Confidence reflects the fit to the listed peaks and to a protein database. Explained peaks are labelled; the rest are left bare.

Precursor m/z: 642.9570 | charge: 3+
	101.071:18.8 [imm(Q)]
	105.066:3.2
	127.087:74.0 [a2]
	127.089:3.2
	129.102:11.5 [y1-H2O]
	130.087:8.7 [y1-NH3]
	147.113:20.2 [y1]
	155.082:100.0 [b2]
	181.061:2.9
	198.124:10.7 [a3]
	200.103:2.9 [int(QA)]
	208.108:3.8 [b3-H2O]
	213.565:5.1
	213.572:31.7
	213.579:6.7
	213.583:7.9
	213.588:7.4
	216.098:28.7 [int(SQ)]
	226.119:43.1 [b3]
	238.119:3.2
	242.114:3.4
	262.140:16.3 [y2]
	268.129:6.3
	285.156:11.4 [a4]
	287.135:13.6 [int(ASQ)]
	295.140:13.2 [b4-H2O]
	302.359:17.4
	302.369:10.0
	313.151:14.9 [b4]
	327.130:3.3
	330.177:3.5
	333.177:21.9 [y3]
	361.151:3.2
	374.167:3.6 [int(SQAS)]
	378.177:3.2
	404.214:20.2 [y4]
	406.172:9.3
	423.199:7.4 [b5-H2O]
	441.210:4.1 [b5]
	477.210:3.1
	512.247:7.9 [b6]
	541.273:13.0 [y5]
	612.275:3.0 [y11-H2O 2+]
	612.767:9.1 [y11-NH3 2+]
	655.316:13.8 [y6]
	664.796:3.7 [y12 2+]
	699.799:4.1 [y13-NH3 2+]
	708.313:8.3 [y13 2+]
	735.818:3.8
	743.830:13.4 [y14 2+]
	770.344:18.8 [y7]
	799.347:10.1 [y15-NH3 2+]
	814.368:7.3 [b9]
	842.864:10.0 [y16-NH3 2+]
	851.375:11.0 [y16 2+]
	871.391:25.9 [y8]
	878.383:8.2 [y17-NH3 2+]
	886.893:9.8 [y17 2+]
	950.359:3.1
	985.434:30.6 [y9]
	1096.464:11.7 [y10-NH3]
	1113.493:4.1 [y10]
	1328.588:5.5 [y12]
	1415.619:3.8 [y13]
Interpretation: GPASQASSQQNTDNHAADK
Estimated confidence: 99%
Elemental formula: C75H119N27O33; Monoisotopic mass: 1925.8464 Da; Precursor error: +1.5 ppm; Share of listed intensity explained: 83%; Bond coverage: 16 of 18; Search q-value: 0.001; Neutral mass: 1925.849 Da

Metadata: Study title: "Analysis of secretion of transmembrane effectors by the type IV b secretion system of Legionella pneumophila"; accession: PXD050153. Sample: Legionella pneumophila. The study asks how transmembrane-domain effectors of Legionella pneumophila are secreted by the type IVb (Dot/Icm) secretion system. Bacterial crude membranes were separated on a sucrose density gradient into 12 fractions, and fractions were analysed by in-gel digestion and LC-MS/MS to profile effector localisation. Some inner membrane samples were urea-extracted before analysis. The enzyme used for digestion was trypsin. Note that the data were acquired on Q Exactive with HCD fragmentation.